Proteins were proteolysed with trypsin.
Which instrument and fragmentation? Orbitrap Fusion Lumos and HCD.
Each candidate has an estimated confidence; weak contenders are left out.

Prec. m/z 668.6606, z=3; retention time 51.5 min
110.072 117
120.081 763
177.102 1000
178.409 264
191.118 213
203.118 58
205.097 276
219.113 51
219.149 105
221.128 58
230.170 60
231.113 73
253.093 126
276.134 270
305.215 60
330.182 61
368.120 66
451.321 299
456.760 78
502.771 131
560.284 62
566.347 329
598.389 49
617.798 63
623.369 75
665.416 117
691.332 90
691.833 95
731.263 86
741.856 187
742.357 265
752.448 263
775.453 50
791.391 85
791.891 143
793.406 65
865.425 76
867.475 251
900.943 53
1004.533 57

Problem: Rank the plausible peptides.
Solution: GFAFVTFDDHDSVDK[TMTpro]
Match confidence: almost certain
Competing matches: none

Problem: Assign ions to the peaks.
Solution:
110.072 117 H immonium
120.081 763 F immonium
177.102 1000 a2
178.409 264 n/a
191.118 213 int FA-CO
203.118 58 n/a
205.097 276 b2
219.113 51 int FA
219.149 105 n/a
221.128 58 n/a
230.170 60 n/a
231.113 73 n/a
253.093 126 int DH
276.134 270 b3
305.215 60 cleaved tag
330.182 61 n/a
368.120 66 int DDH
451.321 299 y1
456.760 78 n/a
502.771 131 y6 2+
560.284 62 y7 2+
566.347 329 y2
598.389 49 n/a
617.798 63 y8 2+
623.369 75 n/a
665.416 117 y3
691.332 90 y9 2+
691.833 95 y9 2+ isotope
731.263 86 n/a
741.856 187 y10 2+
742.357 265 y10 2+ isotope
752.448 263 y4
775.453 50 n/a
791.391 85 y11 2+
791.891 143 y11 2+ isotope
793.406 65 n/a
865.425 76 n/a
867.475 251 y5
900.943 53 n/a
1004.533 57 y6

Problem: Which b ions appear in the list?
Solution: b2 and b3.

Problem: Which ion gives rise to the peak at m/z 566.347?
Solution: At m/z 566.347 the ion is y2, which denotes the last 2 residues (DK), charge 1+.